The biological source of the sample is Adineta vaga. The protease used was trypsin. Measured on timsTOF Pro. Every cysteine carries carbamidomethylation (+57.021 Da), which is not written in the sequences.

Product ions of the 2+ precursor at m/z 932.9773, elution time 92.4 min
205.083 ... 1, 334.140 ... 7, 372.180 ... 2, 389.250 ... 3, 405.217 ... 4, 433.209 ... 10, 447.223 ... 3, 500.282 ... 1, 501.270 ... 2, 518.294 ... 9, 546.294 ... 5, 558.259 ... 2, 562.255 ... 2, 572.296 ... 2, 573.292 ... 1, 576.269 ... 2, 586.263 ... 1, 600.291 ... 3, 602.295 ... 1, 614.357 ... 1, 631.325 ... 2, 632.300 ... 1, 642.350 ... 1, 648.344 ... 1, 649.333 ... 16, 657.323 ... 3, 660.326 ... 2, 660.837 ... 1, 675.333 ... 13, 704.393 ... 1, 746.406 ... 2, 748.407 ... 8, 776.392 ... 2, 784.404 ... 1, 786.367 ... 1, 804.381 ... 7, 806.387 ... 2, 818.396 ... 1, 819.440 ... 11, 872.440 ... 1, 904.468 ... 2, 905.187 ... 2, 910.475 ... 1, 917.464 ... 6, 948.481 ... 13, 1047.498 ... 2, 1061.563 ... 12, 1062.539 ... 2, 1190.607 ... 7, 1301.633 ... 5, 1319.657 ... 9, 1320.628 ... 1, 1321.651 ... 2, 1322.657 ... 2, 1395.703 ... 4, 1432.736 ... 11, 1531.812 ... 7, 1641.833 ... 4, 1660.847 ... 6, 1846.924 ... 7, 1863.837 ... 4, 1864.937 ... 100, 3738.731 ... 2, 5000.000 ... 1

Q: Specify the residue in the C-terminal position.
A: Lysine, K.

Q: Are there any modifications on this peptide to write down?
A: No modification to report.

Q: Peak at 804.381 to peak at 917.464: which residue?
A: The peaks are 113.083 apart, matching leucine or isoleucine (L/I) with residue mass 113.084.

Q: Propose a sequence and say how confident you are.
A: GFEVLEELEAVMENKK
Posterior probability: 99%

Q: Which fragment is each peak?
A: 334.140: b3 | 389.250: y3 | 405.217: a4 | 433.209: b4 | 500.282: y4-H2O | 501.270: y4-NH3 | 518.294: y4 | 546.294: b5 | 631.325: y5-H2O | 632.300: y5-NH3 | 649.333: y5 | 657.323: b6-H2O | 660.326: y11(2+) | 675.333: b6 | 748.407: y6 | 786.367: b7-H2O | 804.381: b7 | 819.440: y7 | 904.468: y15(2+) | 917.464: b8 | 948.481: y8 | 1061.563: y9 | 1190.607: y10 | 1301.633: y11-H2O | 1319.657: y11 | 1432.736: y12 | 1531.812: y13 | 1660.847: y14 | 1864.937: parent